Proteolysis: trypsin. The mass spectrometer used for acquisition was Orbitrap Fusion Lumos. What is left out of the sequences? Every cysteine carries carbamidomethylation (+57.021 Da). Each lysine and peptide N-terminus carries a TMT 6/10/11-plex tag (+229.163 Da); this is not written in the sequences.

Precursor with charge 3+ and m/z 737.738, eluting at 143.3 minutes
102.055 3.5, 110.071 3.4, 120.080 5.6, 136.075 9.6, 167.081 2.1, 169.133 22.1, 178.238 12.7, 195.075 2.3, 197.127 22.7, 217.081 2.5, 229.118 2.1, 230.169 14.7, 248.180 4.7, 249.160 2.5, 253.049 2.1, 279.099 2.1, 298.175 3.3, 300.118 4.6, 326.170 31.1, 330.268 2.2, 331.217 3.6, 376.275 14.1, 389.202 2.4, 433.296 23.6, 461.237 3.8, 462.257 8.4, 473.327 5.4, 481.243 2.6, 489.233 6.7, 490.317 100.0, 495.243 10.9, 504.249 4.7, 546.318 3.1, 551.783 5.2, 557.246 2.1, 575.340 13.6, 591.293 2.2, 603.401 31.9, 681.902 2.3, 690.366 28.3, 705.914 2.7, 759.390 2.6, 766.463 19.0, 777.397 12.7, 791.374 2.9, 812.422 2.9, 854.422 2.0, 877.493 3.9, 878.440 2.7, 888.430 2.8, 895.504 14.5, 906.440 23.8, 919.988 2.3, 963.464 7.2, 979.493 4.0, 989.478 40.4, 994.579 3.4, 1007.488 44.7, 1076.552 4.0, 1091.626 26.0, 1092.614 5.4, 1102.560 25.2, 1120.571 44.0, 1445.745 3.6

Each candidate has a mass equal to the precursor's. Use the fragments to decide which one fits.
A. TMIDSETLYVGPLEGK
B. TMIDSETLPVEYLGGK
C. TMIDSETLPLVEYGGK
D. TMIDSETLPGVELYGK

Option B. The b and y ions that match come to 12 for A, 18 for B, 14 for C and 13 for D.

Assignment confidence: 0.99
Peak annotations: 102.055 is immonium E; 136.075 is immonium Y; 169.133 is int PV-CO; 197.127 is int PV; 217.081 is int SE; 229.118 is int ID; 230.169 is cleaved tag; 326.170 is int PVE; 331.217 is b1; 376.275 is y1; 433.296 is y2; 462.257 is b2; 489.233 is int PVEY; 490.317 is y3; 546.318 is y8++; 575.340 is b3; 603.401 is y4; 690.366 is b4; 759.390 is b5-H2O; 766.463 is y5; 777.397 is b5; 877.493 is y6-H2O; 878.440 is a6; 888.430 is b6-H2O; 895.504 is y6; 906.440 is b6; 979.493 is a7; 989.478 is b7-H2O; 994.579 is y7; 1007.488 is b7; 1091.626 is y8; 1102.560 is b8-H2O; 1120.571 is b8; 1445.745 is b11